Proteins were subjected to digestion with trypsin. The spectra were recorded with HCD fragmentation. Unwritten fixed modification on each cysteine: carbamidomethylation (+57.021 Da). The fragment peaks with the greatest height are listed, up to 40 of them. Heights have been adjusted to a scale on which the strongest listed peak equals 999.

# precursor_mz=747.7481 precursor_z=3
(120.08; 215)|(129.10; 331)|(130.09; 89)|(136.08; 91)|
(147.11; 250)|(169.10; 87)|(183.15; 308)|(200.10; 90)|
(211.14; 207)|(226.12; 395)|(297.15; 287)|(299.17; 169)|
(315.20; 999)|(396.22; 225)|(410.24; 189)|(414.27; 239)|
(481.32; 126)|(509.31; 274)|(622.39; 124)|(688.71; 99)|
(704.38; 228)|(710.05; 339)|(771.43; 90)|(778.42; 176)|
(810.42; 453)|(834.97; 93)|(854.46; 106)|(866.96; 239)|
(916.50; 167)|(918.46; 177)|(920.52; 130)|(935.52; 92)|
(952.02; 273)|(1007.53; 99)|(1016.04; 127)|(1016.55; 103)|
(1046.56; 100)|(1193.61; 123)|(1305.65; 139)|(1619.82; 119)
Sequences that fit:
1. LPQAVLPDTIFKM[Oxidation]EVEVPAK - 99%
Modified residues: oxidation on M13 | Chemical formula: C103H169N23O30S | Calculated monoisotopic mass: 2240.2126 Da | Precursor mass error: +4.4 ppm | Explained intensity: 92% | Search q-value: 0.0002 | Stretches of unproven order: P7-D8, E14-E16, P18-A19
What each peak is: y(3) 315.20 | y(14)(2+) 810.42 | int. PQ 226.12 | y(19)(3+) 710.05 | y(1)-H2O 129.10 | a(2) 183.15 | int. PQA 297.15 | b(5) 509.31 | y(17)(2+) 952.02 | y(1) 147.11 | y(15)(2+) 866.96 | y(4) 414.27 | y(12)(2+) 704.38 | int. PQAV 396.22 | immonium F 120.08 | b(2) 211.14 | b(4) 410.24 | y(8) 918.46 | y(14)-CH4SO(2+) 778.42 | int. QAV 299.17 | y(16)(2+) 916.50 | y(18)(2+) 1016.04 | a(5) 481.32 | b(6) 622.39 | y(10) 1193.61 | y(8)-CH4SO 854.46 | y(9) 1046.56 | y(18)-NH3(2+) 1007.53 | y(15)-CH4SO(2+) 834.97 | b(9) 935.52 | y(7) 771.43 | int. QA 200.10 | y(1)-NH3 130.09 | int. PA 169.10